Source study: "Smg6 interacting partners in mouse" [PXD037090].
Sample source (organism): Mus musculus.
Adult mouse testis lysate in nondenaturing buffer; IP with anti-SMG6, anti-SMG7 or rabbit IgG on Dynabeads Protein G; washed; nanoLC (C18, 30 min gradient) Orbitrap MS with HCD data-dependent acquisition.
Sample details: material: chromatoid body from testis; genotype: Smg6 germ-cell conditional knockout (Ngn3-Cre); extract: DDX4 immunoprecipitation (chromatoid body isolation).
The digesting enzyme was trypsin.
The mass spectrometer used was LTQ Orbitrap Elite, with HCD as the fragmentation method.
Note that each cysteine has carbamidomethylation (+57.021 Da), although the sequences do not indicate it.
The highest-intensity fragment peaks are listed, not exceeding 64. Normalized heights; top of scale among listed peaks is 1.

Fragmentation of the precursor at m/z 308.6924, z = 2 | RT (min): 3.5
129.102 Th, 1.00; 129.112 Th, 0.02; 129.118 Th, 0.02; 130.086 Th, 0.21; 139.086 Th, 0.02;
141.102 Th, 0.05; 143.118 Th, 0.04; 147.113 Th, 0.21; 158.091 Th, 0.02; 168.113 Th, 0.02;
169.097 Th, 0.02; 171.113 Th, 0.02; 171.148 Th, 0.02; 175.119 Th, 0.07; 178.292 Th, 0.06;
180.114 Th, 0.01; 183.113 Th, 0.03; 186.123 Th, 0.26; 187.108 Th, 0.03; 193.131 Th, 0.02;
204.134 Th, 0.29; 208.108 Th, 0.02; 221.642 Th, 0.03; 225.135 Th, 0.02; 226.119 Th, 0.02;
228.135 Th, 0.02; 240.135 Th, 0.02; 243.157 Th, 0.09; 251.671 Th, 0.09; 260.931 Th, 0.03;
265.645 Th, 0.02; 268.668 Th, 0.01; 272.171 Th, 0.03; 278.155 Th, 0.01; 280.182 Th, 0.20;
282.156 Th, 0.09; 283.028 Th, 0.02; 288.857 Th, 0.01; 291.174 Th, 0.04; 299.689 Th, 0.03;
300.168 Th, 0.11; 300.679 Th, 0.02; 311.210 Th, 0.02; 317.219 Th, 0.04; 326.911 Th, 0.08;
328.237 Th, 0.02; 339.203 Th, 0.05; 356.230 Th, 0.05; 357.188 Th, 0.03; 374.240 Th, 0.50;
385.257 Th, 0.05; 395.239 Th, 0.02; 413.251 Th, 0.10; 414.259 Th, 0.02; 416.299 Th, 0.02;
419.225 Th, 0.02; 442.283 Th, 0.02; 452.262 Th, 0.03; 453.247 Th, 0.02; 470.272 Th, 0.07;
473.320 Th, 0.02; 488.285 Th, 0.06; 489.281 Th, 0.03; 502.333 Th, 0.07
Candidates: {"GGKGLGK": 0.99}
Chemical formula: C26H49N9O8; Theoretical neutral mass: 615.3704 Da; Mass error: -0.3 ppm; Share of listed intensity explained: 79%; Cleavages seen: 6 of 6; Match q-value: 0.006; Source protein: Histone H4 (H4c1, P62806); Residues: 7-13; Taxon: Mus musculus; Observed mass: 615.370 Da
What each peak is: 129.102: y1-H2O | 130.086: y1-NH3 | 143.118: internal GL-CO | 147.113: y1 | 171.113: internal GL | 186.123: y2-H2O | 187.108: y2-NH3 | 204.134: y2 | 225.135: b3-H2O | 226.119: b3-NH3 | 228.135: internal GLG | 243.157: y5-NH3^2 | 251.671: y5^2 | 272.171: a4 | 280.182: y6^2 | 282.156: b4-H2O | 299.689: p-H2O^2 | 300.168: b4 | 317.219: y3 | 356.230: y4-H2O | 374.240: y4 | 385.257: a5 | 395.239: b5-H2O | 413.251: b5 | 452.262: b6-H2O | 453.247: b6-NH3 | 470.272: b6 | 502.333: y5